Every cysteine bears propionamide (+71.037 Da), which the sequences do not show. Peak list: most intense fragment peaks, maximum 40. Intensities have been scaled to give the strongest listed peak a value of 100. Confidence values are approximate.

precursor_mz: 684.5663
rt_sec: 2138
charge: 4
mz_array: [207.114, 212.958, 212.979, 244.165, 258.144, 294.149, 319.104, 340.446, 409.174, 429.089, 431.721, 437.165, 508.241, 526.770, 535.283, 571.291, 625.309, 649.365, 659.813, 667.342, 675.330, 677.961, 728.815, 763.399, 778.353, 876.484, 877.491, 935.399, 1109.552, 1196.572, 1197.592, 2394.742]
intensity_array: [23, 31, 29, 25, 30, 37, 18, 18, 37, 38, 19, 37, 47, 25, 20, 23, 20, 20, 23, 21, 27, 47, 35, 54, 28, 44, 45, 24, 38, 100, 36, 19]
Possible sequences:
1) AKHTQENCETWGVNGETGTLVDM[Oxidation]K - 60%
Neutral mass: 2734.236 Da
Fragment matches:
294.149 y2
409.174 y3
431.721 y8-H2O²⁺
508.241 y4
659.813 y13-H2O²⁺
728.815 b12²⁺
778.353 b13²⁺

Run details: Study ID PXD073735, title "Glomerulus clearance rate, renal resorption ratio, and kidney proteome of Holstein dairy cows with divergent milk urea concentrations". The sample comes from Bos taurus. Protease for the digest: trypsin. MS instrument: Q Exactive HF.